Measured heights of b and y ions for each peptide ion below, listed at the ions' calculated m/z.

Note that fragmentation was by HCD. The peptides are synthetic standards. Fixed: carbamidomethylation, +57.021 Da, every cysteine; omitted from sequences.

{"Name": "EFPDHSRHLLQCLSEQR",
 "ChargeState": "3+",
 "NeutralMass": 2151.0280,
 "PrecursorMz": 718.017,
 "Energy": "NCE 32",
 "masses": [175.119, 277.118, 303.178, 432.220, 503.728, 517.258, 519.252, 560.270, 616.812, 632.336, 642.330, 680.841, 720.380, 763.896, 792.367, 832.426, 869.390, 889.939, 920.425, 938.466, 989.465, 1006.449, 1033.510, 1146.594, 1283.652],
 "heights": [15, 8, 30, 2, 4, 2, 17, 5, 5, 15, 3, 3, 7, 35, 28, 47, 2, 22, 27, 100, 3, 5, 21, 2, 2],
 "assignment": ["y1", "b2", "y2", "y3", "b8^2", "y8^2", "y4", "b9^2", "b10^2", "y5", "y10^2", "b11^2", "y11^2", "y12^2", "y6", "y13^2", "b7", "y14^2", "y7", "y15^2", "b16^2", "b8", "y8", "y9", "y10"]}

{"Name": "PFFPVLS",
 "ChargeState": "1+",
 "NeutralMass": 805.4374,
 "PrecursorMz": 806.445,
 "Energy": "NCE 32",
 "masses": [219.134, 245.128, 318.202, 392.197, 415.255, 489.250, 562.324, 588.318, 701.402],
 "heights": [15, 100, 3, 51, 59, 24, 20, 21, 11],
 "assignment": ["y2", "b2", "y3", "b3", "y4", "b4", "y5", "b5", "b6"]}

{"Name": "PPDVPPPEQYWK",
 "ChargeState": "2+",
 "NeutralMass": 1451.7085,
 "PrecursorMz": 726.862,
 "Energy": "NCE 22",
 "masses": [147.113, 195.113, 310.140, 333.192, 409.208, 496.255, 506.261, 522.761, 624.314, 678.335, 829.409, 850.409, 947.462, 957.468, 1044.515, 1120.531, 1143.583, 1258.610, 1306.610, 1355.663],
 "heights": [10, 2, 18, 15, 70, 2, 3, 14, 7, 37, 10, 6, 13, 10, 100, 24, 10, 3, 12, 6],
 "assignment": ["y1", "b2", "b3", "y2", "b4", "y3", "b5", "y8^2", "y4", "y11^2", "b8", "y6", "y7", "b9", "y8", "b10", "y9", "y10", "b11", "y11"]}

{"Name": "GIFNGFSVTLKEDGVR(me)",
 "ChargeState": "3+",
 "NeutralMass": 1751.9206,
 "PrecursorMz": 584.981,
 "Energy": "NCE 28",
 "masses": [171.113, 189.135, 318.181, 345.224, 432.224, 460.251, 466.264, 489.246, 515.798, 559.314, 589.294, 632.848, 647.346, 661.359, 717.389, 718.381, 782.904, 791.915, 830.473, 931.521, 1030.589, 1117.621],
 "heights": [20, 16, 6, 19, 2, 10, 9, 2, 10, 31, 21, 26, 10, 77, 19, 89, 4, 100, 11, 26, 8, 13],
 "assignment": ["b2", "y1", "b3", "y3", "b4", "y4", "y8^2", "b5", "y9^2", "y10^2", "y5", "y11^2", "b12^2", "y12^2", "y6", "y13^2", "b15^2", "y14^2", "y7", "y8", "y9", "y10"]}

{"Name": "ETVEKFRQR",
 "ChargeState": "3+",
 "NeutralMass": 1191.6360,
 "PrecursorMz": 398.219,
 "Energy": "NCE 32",
 "masses": [175.119, 231.098, 303.178, 303.677, 367.725, 432.246, 481.780, 532.304],
 "heights": [26, 3, 9, 15, 40, 100, 76, 25],
 "assignment": ["y1", "b2", "y2", "y4^2", "y5^2", "y6^2", "y7^2", "y8^2"]}

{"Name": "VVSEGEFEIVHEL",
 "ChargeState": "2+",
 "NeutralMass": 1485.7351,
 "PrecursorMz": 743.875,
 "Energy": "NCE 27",
 "masses": [199.144, 261.145, 286.176, 398.203, 415.219, 443.737, 472.240, 497.272, 601.283, 610.356, 644.806, 678.328, 694.341, 739.398, 748.351, 877.394, 886.467, 990.478, 1015.509, 1072.531, 1201.573, 1288.606, 1387.674],
 "heights": [100, 2, 21, 57, 6, 1, 3, 28, 6, 22, 12, 2, 4, 18, 2, 3, 29, 2, 9, 43, 14, 96, 5],
 "assignment": ["b2", "y2", "b3", "y3", "b4", "y7^2", "b5", "y4", "b6", "y5", "y11^2", "b12^2", "y12^2", "y6", "b7", "b8", "y7", "b9", "y8", "y9", "y10", "y11", "y12"]}

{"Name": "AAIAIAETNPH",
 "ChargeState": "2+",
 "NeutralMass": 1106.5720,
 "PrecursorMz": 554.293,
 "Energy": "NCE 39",
 "masses": [143.081, 156.077, 253.130, 256.166, 327.203, 367.172, 440.287, 468.220, 597.263, 668.300, 781.384, 852.421],
 "heights": [12, 34, 100, 72, 31, 6, 1, 12, 9, 24, 9, 8],
 "assignment": ["b2", "y1", "y2", "b3", "b4", "y3", "b5", "y4", "y5", "y6", "y7", "y8"]}

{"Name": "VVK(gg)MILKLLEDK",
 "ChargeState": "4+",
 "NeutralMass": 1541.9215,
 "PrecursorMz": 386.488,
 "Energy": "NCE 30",
 "masses": [147.113, 199.144, 221.145, 262.140, 373.226, 391.182, 429.768, 486.310, 504.266, 551.831, 617.350, 745.445, 858.529, 971.614, 1102.654],
 "heights": [30, 29, 13, 61, 13, 21, 33, 28, 59, 27, 100, 44, 42, 21, 16],
 "assignment": ["y1", "b2", "b3^2", "y2", "y6^2", "y3", "y7^2", "y8^2", "y4", "y9^2", "y5", "y6", "y7", "y8", "y9"]}

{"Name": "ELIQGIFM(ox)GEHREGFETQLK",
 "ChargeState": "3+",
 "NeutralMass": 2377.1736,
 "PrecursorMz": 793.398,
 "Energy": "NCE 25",
 "masses": [147.113, 243.134, 260.197, 356.218, 484.277, 489.303, 541.298, 554.293, 622.823, 654.382, 687.344, 715.855, 789.372, 822.436, 862.907, 880.925, 919.449, 945.446, 947.959, 1011.989, 1068.531, 1116.541],
 "heights": [3, 30, 1, 7, 3, 2, 4, 3, 4, 2, 1, 6, 8, 1, 23, 1, 9, 3, 49, 32, 100, 2],
 "assignment": ["y1", "b2", "y2", "b3", "b4", "y4", "b5", "y9^2", "y10^2", "b6", "y11^2", "y12^2", "y13^2", "y7", "y14^2", "b15^2", "y15^2", "b16^2", "y16^2", "y17^2", "y18^2", "b19^2"]}

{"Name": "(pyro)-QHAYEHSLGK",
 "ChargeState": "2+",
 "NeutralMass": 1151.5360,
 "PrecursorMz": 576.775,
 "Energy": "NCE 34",
 "masses": [147.113, 204.134, 249.098, 317.218, 320.135, 375.154, 404.250, 418.670, 452.730, 483.199, 503.723, 521.259, 541.309, 612.241, 670.352, 749.300, 833.415, 836.332, 904.452, 949.416, 1006.438],
 "heights": [10, 38, 100, 13, 53, 8, 21, 12, 2, 14, 3, 3, 21, 19, 16, 9, 20, 10, 24, 2, 4],
 "assignment": ["y1", "y2", "b2", "y3", "b3", "b6^2", "y4", "b7^2", "y8^2", "b4", "b9^2", "y9^2", "y5", "b5", "y6", "b6", "y7", "b7", "y8", "b8", "b9"]}